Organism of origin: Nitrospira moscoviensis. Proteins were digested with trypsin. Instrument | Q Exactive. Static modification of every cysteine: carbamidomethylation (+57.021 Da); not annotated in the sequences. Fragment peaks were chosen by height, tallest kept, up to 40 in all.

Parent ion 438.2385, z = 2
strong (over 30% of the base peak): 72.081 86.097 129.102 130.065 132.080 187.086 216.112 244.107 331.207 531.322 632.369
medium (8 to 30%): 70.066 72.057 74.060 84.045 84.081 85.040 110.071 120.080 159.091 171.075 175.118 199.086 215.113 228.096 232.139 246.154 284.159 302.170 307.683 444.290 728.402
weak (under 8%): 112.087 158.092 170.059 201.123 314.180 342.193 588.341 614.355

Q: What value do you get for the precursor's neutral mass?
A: Neutral mass = 2 × (m/z − 1.00728) = 874.462 Da.

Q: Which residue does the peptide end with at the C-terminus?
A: Residue: arginine (R).

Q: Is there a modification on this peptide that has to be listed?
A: No modifications to list.

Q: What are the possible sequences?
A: GWTSLVGR (very strong)

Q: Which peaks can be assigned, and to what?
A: imm(V) (72.081); imm(T) (74.060); imm(L/I) (86.097); imm(R-NH3) (112.087); y1-NH3 (158.092); imm(W) (159.091); y1 (175.118); int(SL) (201.123); y2-NH3 (215.113); a2 (216.112); y2 (232.139); b2 (244.107); int(TSL-H2O) (284.159); int(TSL) (302.170); y6-H2O²⁺ (307.683); y3-NH3 (314.180); y3 (331.207); y4 (444.290); y5 (531.322); y6-H2O (614.355); y6 (632.369)

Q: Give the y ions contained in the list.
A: y1, y2, y3, y4, y5 and y6.

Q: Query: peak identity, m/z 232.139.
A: That peak, m/z 232.139, is y2: the last 2 residues (GR), charge 1+.

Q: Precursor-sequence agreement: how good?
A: m/z calculated: 438.2403. Resulting error: -4.2 ppm.

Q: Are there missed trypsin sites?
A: Missed sites: 0.